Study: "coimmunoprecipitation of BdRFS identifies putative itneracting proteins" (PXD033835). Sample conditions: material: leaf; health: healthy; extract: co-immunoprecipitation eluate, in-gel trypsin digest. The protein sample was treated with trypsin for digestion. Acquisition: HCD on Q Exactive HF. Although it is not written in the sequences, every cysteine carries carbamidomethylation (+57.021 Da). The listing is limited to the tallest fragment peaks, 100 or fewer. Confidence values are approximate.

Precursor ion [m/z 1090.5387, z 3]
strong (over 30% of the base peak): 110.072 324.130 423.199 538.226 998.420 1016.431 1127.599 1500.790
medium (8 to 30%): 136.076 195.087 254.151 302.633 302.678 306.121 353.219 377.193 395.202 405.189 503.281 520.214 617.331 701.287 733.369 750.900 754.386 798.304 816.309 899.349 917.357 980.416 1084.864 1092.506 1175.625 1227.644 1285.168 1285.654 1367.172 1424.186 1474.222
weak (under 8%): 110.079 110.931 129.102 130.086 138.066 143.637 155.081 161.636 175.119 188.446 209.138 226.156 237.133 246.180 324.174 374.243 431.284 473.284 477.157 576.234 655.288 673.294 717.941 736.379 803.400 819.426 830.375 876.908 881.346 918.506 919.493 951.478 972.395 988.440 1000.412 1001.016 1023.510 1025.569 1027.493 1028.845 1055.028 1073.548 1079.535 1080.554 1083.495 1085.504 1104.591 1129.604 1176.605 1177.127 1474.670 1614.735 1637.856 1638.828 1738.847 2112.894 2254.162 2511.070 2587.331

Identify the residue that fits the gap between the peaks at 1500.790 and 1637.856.
They sit 137.066 apart, and that matches histidine (H) (residue mass 137.059).

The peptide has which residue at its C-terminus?
That is lysine (K).

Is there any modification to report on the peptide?
No, nothing to report.

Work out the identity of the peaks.
246.180 y(2) +VK; 374.243 y(3) +Q; 503.281 y(4) +E; 733.369 y(6) +TE; 1104.591 y(10); 1175.625 y(11) +A; 1500.790 y(14) +PEV; 750.900 y(14)^2; 1637.856 y(15) +H; 819.426 y(15)^2; 951.478 y(17)^2 +YT; 1001.016 y(18)^2 +V; 2254.162 y(21) +PGV; 1127.599 y(21)^2; 1177.127 y(22)^2 +V; 1227.644 y(23)^2 +T; 1285.168 y(24)^2 +D; 1424.186 y(26)^2 +DY; 324.130 b(3) +EGH; 423.199 b(4) +V; 538.226 b(5) +D; 701.287 b(6) +Y; 816.309 b(7) +D; 917.357 b(8) +T; 1016.431 b(9) +V; 1083.495 b(20)^2; 129.102 y(1)-H2O; 130.086 y(1)-NH3; 306.121 b(3)-H2O; 405.189 b(4)-H2O; 520.214 b(5)-H2O; 798.304 b(7)-H2O; 899.349 b(8)-H2O; 998.420 b(9)-H2O; 1614.735 b(15)-H2O; 395.202 a(4); 673.294 a(6); 988.440 a(9); 1084.864 parent-NH3^3; 155.081 int(PG); 195.087 int(GH); 209.138 int(HV-CO); 237.133 int(HV); 254.151 int(VPG); 353.219 int(VPGV); 617.331 int(PGVVYT); 110.072 immonium H; 136.076 immonium Y

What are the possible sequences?
  EGHVDYDTVPGVVYTHPEVASVGKTEEQVK | 99%

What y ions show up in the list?
y2, y3, y4, y6, y10, y11, y14, y15, y17, y18, y21, y22, y23, y24 and y26.

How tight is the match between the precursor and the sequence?
Against the calculated m/z of 1090.5369, the error is +1.7 ppm.